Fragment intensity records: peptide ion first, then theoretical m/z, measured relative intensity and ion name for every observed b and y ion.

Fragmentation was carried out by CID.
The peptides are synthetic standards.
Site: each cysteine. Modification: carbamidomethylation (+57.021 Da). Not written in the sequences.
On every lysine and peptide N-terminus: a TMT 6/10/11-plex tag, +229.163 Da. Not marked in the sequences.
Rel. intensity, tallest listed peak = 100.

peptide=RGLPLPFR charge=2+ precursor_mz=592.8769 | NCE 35
175.119 25 y1
322.187 4 y2
327.218 5 b4^2+
383.760 13 b5^2+
386.271 43 b1
419.240 23 y3
432.287 31 b6^2+
443.293 8 b2
505.821 52 b7^2+
532.324 7 y4
556.377 31 b3
629.377 24 y5
653.430 8 b4
742.461 13 y6
766.514 53 b5
799.482 100 y7
863.566 3 b6
1010.635 93 b7

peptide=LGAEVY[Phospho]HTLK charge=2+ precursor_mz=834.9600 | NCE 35
343.254 17 b1
376.276 100 y1
400.276 17 b2
471.313 27 b3
489.360 12 y2
590.407 18 y3
590.784 12 b8^2+
600.355 57 b4
635.326 18 y8^2+
663.836 14 y9^2+
699.424 24 b5
727.466 33 y4
942.453 16 b6
970.496 12 y5
1069.564 46 y6
1079.512 4 b7
1180.560 22 b8
1198.607 9 y7
1269.644 13 y8
1293.644 42 b9
1326.666 22 y9

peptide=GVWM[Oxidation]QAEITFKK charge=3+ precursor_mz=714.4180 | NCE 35
287.192 21 b1
367.270 12 y2^2+
376.276 57 y1
386.260 50 b2
440.805 36 y3^2+
491.328 82 y4^2+
547.871 100 y5^2+
572.339 43 b3
612.392 34 y6^2+
647.910 25 y7^2+
719.375 14 b4
733.534 38 y2
785.457 16 y9^2+
847.433 36 b5
878.497 48 y10^2+
880.602 43 y3
883.489 59 b11^2+
918.471 16 b6
928.031 7 y11^2+
981.650 70 y4
1047.513 36 b7
1094.734 14 y5
1160.597 11 b8
1223.776 12 y6
1261.645 4 b9
1294.813 5 y7
1422.872 2 y8

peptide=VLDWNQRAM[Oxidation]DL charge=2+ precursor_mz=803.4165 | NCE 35
329.239 12 b1
442.323 6 b2
557.350 100 b3
571.319 12 b7^2+
680.356 6 b9^2+
737.869 62 b10^2+
985.530 44 b6
1049.483 50 y8
1164.510 6 y9
1277.594 6 y10

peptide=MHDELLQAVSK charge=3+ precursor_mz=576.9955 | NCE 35
307.152 1 b3^2+
371.673 14 b4^2+
376.276 29 y1
381.240 5 y5^2+
428.215 35 b5^2+
437.782 2 y6^2+
463.308 89 y2
484.757 27 b6^2+
494.324 2 y7^2+
548.787 100 b7^2+
558.845 2 y8^2+
562.376 47 y3
584.305 92 b8^2+
613.297 3 b3
633.413 78 y4
677.355 38 b10^2+
742.339 3 b4
761.472 10 y5
855.423 7 b5
968.507 12 b6

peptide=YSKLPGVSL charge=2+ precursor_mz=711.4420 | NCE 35
393.234 6 b1
472.277 19 y5
475.807 43 b4^2+
480.266 3 b2
524.334 2 b5^2+
552.845 63 b6^2+
585.361 3 y6
602.379 100 b7^2+
645.895 57 b8^2+
837.523 15 b3
942.619 4 y7
950.608 37 b4
1029.651 12 y8
1047.660 2 b5
1104.682 1 b6
1203.750 2 b7